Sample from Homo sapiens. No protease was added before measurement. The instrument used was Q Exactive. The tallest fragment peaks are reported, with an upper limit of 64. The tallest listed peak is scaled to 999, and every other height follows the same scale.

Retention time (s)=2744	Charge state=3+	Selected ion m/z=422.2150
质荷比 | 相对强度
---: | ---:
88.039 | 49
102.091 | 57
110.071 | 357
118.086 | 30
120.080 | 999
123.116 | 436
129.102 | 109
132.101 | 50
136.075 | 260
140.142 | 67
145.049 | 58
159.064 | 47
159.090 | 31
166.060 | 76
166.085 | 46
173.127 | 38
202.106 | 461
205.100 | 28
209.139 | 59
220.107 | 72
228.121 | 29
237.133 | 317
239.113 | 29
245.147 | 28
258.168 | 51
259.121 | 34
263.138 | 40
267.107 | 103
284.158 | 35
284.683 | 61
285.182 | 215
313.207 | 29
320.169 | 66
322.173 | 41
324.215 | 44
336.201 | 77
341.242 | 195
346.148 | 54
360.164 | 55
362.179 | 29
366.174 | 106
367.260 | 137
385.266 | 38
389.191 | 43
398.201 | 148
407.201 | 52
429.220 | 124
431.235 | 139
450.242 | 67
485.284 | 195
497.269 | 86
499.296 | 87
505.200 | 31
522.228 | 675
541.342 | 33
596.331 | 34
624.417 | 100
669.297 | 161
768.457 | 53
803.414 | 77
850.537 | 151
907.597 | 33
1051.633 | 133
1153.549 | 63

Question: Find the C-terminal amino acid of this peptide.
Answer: L/I, leucine or isoleucine.

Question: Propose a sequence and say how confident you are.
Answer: RYSDFVVHEI, probability 0.99

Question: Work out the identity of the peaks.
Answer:
imm. D	88.039
imm. H	110.071
imm. F	120.080
y(1)	132.101
imm. Y	136.075
b(2)	320.169
int(VVH)	336.201
int(VHE)	366.174
b(3)-H2O	389.191
y(3)	398.201
b(3)	407.201
y(4)	497.269
b(4)-NH3	505.200
b(4)	522.228
y(5)	596.331
b(5)	669.297